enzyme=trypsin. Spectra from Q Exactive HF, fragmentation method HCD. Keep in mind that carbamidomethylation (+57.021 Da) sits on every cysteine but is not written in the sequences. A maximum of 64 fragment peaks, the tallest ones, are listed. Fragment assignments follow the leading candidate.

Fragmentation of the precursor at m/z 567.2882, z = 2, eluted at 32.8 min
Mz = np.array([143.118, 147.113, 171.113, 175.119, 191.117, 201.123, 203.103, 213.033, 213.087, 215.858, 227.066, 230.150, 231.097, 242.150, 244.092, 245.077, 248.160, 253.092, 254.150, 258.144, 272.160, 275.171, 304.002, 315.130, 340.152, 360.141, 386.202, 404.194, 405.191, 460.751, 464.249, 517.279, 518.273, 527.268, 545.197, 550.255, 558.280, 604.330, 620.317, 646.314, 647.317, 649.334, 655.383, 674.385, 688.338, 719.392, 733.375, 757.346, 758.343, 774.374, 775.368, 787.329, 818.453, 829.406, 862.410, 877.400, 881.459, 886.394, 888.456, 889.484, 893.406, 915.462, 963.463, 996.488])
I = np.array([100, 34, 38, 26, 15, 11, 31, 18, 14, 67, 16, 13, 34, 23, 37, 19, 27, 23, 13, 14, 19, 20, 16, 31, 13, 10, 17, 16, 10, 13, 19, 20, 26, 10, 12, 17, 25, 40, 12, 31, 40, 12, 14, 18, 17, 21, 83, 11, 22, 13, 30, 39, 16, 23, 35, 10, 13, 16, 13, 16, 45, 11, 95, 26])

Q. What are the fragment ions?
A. 147.113 = y1, 275.171 = y2, 604.330 = y5, 733.375 = y6, 862.410 = y7, 963.463 = y8, 171.113 = b2, 272.160 = b3, 258.144 = y2-17, 386.202 = y3-18, 254.150 = b3-18, 143.118 = a2, 558.280 = precursor-18^2+, 360.141 = TEE internal

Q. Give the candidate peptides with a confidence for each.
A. GITEESLEQK [99%]

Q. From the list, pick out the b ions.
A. b2 and b3.

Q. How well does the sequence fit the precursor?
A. Theoretical m/z 567.2879; mass error +0.6 ppm.

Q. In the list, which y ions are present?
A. y1, y2, y5, y6, y7 and y8.